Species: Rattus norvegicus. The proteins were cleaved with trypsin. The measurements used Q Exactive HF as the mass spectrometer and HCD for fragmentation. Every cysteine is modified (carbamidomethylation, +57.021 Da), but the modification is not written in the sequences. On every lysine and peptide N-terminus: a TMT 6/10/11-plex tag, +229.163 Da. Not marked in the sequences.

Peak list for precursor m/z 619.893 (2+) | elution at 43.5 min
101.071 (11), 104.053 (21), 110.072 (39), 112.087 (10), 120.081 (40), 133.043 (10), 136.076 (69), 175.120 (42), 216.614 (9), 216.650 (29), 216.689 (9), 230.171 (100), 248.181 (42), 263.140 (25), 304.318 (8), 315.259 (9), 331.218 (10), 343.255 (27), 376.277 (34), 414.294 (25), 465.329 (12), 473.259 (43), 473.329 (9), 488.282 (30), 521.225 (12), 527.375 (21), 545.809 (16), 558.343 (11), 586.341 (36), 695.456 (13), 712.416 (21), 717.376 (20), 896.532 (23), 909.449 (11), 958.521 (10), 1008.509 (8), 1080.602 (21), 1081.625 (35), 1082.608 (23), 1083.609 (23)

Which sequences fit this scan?
LALPALQQR, confident

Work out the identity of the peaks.
y1 +R 175.12
y6 712.42
y8 +AL 896.53
b1 +L 343.26
b2 +A 414.29
b3 +L 527.38
b5 +PA 695.46
a1 315.26
imm Q 101.07
imm R-NH3 112.09
whole tag 230.17